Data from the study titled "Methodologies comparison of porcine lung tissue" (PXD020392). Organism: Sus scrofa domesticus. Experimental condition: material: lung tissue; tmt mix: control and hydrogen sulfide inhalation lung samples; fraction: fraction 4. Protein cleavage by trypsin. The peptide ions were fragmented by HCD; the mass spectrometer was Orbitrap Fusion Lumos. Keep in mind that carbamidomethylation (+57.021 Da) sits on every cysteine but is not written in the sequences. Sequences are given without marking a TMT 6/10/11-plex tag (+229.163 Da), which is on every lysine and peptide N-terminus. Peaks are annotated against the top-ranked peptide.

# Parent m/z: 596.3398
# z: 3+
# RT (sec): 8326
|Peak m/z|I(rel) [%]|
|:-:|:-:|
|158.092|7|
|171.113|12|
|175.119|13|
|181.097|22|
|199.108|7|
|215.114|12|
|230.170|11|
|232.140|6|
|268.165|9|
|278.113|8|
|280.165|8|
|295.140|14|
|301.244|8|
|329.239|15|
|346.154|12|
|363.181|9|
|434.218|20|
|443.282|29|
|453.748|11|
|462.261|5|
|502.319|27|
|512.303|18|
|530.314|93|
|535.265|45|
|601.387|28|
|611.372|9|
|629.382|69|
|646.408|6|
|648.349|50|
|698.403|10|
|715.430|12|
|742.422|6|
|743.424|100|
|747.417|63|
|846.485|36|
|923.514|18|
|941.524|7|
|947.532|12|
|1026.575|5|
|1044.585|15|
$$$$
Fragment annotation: 175.119 = y1, 232.140 = y2, 363.181 = y3, 434.218 = y4, 535.265 = y5, 648.349 = y6, 747.417 = y7, 846.485 = y8, 947.532 = y9, 1044.585 = y10, 329.239 = b1, 443.282 = b2, 530.314 = b3, 629.382 = b4, 743.424 = b5, 941.524 = b7, 158.092 = y1-17, 215.114 = y2-17, 346.154 = y3-17, 1026.575 = y10-18, 512.303 = b3-18, 611.372 = b4-18, 923.514 = b7-18, 301.244 = a1, 502.319 = a3, 601.387 = a4, 715.430 = a5, 171.113 = int PT-28, 181.097 = int PT-18, 199.108 = int PT, 230.170 = whole tag
Potential peptides:
#1 VNSVNPTVVLTAMGR - 99%
Elemental formula: C74[13C]4H136N21[15N]O23S
Precursor error: +0.1 ppm
Intensity explained: 91%
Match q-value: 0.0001